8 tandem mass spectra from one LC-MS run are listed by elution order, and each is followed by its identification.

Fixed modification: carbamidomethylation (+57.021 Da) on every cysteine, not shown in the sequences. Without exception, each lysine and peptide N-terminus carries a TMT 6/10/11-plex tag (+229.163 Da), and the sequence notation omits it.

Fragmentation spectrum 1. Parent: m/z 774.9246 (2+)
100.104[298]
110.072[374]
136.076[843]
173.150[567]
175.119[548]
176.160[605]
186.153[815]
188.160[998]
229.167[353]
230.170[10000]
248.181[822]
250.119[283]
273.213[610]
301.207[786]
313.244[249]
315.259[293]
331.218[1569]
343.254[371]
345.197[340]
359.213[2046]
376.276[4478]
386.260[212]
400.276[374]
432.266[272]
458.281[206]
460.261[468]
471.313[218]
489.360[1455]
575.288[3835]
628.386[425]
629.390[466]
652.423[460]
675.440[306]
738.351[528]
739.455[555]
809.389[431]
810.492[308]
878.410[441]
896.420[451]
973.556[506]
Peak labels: 136.076 immonium Y; 230.170 whole tag; 331.218 a1; 359.213 b1; 376.276 y1; 432.266 a2; 460.261 b2; 489.360 y2; 575.288 b3; 652.423 y3; 738.351 b4; 739.455 y4; 809.389 b5; 810.492 y5; 878.410 b6-H2O; 896.420 b6; 973.556 y6
Best match: ETDYASYLK with an M+1 precursor, probability 99%
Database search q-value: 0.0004; Protein's organism: Emiliania huxleyi

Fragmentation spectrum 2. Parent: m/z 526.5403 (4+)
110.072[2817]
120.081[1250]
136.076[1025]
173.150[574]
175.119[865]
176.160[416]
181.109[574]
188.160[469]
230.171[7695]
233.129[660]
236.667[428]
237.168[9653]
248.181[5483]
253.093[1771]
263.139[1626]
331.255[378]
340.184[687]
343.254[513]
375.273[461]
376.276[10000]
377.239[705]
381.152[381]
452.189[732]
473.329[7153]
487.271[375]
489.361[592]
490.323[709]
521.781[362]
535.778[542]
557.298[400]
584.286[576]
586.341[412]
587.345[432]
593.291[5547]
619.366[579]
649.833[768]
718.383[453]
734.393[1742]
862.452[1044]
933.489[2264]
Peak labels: 110.072 immonium H; 120.081 immonium F; 136.076 immonium Y; 230.171 whole tag; 237.168 y2²⁺; 253.093 int HD; 376.276 y1; 377.239 b1; 381.152 int GAHD; 473.329 y2; 490.323 b2; 521.781 prec-H2O⁴⁺; 535.778 b8²⁺; 584.286 b9-H2O²⁺; 593.291 b9²⁺; 619.366 b3; 649.833 b10²⁺; 734.393 b4; 862.452 b6; 933.489 b7
Best match: FLEDAGAHDLPYAPK with an M+1 precursor, probability 99%
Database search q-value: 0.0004; Protein's organism: Emiliania huxleyi

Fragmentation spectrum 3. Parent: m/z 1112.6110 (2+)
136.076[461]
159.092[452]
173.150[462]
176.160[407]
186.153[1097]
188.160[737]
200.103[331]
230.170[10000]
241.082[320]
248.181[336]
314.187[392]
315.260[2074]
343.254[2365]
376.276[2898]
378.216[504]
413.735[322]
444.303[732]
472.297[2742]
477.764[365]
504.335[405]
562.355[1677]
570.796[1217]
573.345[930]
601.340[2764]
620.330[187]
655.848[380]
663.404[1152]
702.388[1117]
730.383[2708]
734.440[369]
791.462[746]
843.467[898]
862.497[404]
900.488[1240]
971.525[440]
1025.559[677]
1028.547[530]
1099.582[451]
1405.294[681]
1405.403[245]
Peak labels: 136.076 immonium Y; 159.092 immonium W; 200.103 int AGA; 230.170 whole tag; 315.260 a1; 343.254 b1; 376.276 y1; 444.303 a2; 472.297 b2; 562.355 y2; 573.345 a3; 601.340 b3; 663.404 y3; 702.388 a4; 730.383 b4; 734.440 y4; 791.462 y5; 843.467 b5; 862.497 y6; 900.488 b6; 971.525 b7; 1025.559 y7; 1028.547 b8; 1099.582 b9
Best match: IEEEIGAGAVYAGATWK with an M+1 precursor, probability 99%
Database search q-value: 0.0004; Protein's organism: Emiliania huxleyi

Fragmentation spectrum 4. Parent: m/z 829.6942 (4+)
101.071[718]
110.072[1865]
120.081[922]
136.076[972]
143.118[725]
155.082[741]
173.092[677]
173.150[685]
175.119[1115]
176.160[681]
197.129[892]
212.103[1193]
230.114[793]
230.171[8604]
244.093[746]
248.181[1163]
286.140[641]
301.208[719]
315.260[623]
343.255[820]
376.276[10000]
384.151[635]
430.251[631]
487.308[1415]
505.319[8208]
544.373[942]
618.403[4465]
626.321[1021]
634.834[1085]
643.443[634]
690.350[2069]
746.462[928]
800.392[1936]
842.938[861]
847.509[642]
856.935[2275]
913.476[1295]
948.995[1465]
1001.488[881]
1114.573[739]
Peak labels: 101.071 immonium Q; 110.072 immonium H; 136.076 immonium Y; 155.082 int TA-H2O; 173.092 int TA; 212.103 int TQ-H2O; 230.114 int TQ; 230.171 whole tag; 244.093 int AGD; 301.208 b1; 376.276 y1; 430.251 b2; 487.308 y2-H2O; 505.319 y2; 618.403 y3; 626.321 b9²⁺; 690.350 b10²⁺; 746.462 y4; 800.392 b12²⁺; 847.509 y5; 856.935 b13²⁺; 913.476 b14²⁺; 948.995 b15²⁺; 1001.488 b7; 1114.573 b8
Best match: AEWEAGQLHQYGLIAVGTAGDATQLEK with an M+1 precursor, probability 99%
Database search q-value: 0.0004

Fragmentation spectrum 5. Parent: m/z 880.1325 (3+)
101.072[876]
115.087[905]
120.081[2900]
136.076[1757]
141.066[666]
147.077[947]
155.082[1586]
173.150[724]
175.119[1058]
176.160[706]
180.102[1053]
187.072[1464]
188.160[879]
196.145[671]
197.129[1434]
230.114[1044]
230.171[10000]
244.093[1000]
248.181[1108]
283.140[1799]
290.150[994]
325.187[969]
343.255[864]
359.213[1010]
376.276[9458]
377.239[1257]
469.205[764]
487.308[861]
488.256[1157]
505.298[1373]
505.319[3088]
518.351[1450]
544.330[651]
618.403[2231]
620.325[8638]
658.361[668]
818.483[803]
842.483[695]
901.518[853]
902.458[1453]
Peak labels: 101.072 immonium Q; 120.081 immonium F; 155.082 int PG; 187.072 int AD; 230.114 int TQ; 230.171 whole tag; 244.093 int QD; 283.140 int PGQ; 376.276 y1; 377.239 b1; 469.205 int PGQAD; 487.308 y2-H2O; 505.298 b2; 505.319 y2; 618.403 y3; 620.325 b3; 818.483 y5; 901.518 y6-CH4SO; 902.458 b6
Best match: FQDPGQADQLTQIM[Oxidation]AELEK with an M+2 precursor, probability 90%
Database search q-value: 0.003

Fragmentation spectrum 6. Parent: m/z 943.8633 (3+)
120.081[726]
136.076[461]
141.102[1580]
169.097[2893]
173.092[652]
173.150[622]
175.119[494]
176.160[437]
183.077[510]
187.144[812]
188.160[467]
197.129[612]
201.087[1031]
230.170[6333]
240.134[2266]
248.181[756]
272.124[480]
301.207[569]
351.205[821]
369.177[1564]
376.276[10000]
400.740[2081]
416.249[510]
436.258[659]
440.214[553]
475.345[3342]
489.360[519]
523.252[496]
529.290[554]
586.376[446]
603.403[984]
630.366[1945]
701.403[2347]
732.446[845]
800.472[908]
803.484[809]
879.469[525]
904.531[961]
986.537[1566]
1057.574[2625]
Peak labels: 141.102 int AP-CO; 169.097 int AP; 173.092 int AT; 183.077 int AE-H2O; 201.087 int AE; 230.170 whole tag; 240.134 int APA; 272.124 int AAE; 301.207 b1; 369.177 int PAAE; 376.276 y1; 440.214 int PAAEA; 475.345 y2; 586.376 y3-NH3; 603.403 y3; 630.366 b4; 701.403 b5; 732.446 y4; 800.472 b6; 803.484 y5; 904.531 y6; 986.537 b8; 1057.574 b9
Best match: ALTDAVADAPAAEATITLTAEQVK with an M+1 precursor, probability 99%
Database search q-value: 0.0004

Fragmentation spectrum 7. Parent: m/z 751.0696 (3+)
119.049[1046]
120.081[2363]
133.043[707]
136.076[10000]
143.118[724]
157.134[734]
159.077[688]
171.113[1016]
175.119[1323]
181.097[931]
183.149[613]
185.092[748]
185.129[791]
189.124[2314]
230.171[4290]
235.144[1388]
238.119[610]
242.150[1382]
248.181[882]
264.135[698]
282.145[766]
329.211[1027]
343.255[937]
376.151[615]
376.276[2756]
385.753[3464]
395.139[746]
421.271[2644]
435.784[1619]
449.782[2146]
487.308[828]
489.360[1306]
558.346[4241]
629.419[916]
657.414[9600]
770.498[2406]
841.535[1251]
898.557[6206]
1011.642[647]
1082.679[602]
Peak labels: 133.043 immonium C(cam); 136.076 immonium Y; 157.134 int LA-CO; 159.077 int SA; 171.113 y2-H2O; 185.129 int LA; 189.124 y2; 230.171 whole tag; 242.150 int LAG; 343.255 b1; 395.139 int CAY; 487.308 b3; 558.346 b4; 629.419 a5; 657.414 b5; 770.498 b6; 841.535 b7; 898.557 b8; 1011.642 b9; 1082.679 b10
Best match: LGSAVLAGLAGTPTTECAYVA, probability 99%
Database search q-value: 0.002

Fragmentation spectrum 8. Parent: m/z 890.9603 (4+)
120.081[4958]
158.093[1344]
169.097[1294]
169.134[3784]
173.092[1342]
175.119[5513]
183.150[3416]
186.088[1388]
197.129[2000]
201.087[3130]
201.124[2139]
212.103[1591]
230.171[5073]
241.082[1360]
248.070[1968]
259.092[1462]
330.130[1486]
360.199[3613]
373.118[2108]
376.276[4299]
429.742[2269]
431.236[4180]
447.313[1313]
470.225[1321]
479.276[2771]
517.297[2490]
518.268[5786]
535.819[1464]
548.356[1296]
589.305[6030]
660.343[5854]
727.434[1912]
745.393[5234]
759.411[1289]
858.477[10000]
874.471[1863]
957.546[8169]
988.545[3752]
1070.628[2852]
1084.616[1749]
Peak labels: 158.093 y1-NH3; 173.092 int AE-CO; 175.119 y1; 186.088 int GQ; 201.087 int AE; 201.124 int LS; 230.171 whole tag; 241.082 int EE-H2O; 248.070 int SC; 259.092 int EE; 330.130 int AEE; 360.199 y3; 431.236 y4; 518.268 y5; 589.305 y6; 660.343 y7; 745.393 b5; 759.411 y8; 858.477 b6; 957.546 b7; 1070.628 b8
Best match: ISEEGLVLLSCETVLAEEGAAAEEAVAASAGQR with an M+1 precursor, probability 90%
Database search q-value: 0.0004; Protein's organism: Emiliania huxleyi

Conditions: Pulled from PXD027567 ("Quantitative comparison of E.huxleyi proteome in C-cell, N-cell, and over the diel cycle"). Sample organism: Emiliania huxleyi. Cells sonicated in SDS buffer, FASP/on-filter tryptic digest, TMT labelling, C18 desalting; nanoLC (EASY-nLC 1000, C18, 4 h gradient) on Q Exactive HF. Digested with trypsin. Peptides were fragmented with HCD and the spectra were recorded on Q Exactive HF.